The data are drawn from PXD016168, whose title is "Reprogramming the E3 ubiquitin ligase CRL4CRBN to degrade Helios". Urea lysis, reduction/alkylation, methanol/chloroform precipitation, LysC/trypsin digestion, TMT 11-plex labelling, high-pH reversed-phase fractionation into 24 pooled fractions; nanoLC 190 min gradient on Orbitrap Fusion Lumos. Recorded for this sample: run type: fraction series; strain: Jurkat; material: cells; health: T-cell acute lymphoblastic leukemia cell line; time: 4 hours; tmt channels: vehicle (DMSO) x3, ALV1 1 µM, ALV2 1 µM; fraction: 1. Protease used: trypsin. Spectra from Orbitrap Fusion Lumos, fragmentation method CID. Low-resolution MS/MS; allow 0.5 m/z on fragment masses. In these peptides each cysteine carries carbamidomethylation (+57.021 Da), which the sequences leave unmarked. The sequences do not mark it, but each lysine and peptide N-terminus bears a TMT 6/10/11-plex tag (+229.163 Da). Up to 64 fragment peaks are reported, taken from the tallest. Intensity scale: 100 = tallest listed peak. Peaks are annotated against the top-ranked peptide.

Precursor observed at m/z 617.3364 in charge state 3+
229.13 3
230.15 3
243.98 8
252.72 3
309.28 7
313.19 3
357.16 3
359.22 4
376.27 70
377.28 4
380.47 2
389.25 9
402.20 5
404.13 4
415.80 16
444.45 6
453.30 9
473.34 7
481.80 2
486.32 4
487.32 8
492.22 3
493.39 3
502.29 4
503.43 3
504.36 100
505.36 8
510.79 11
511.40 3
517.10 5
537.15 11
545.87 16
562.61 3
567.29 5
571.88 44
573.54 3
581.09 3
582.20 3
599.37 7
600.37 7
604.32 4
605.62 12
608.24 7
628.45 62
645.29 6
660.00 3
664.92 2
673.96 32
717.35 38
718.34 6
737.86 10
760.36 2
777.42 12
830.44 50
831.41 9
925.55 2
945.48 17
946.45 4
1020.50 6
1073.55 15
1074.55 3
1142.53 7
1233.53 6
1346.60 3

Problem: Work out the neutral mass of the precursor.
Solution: Evaluating 3 × (m/z − 1.00728) gives 1848.987 Da.

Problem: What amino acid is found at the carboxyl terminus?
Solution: Lysine (K)

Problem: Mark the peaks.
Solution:
- y2++, 252.72
- y3++, 309.28
- y1, 376.27
- y1 isotope, 377.28
- y4++, 389.25
- b5++, 415.80
- y5++, 453.30
- b6++, 473.34
- y2-H2O, 486.32
- y2-NH3, 487.32
- y2, 504.36
- y2 isotope, 505.36
- y6++, 510.79
- b7++, 537.15
- y7++, 567.29
- y3-H2O, 599.37
- b3, 604.32
- b8-H2O++, 608.24
- b9-H2O++, 664.92
- b9++, 673.96
- b4, 717.35
- b4 isotope, 718.34
- b10++, 737.86
- y4-NH3, 760.36
- y4, 777.42
- b5, 830.44
- b5 isotope, 831.41
- b6, 945.48
- b6 isotope, 946.45
- y6, 1020.50
- b7, 1073.55
- b7 isotope, 1074.55
- b8, 1233.53
- b9, 1346.60

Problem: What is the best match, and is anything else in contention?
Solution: MENIIDQCLQK
Conf.: high, 99%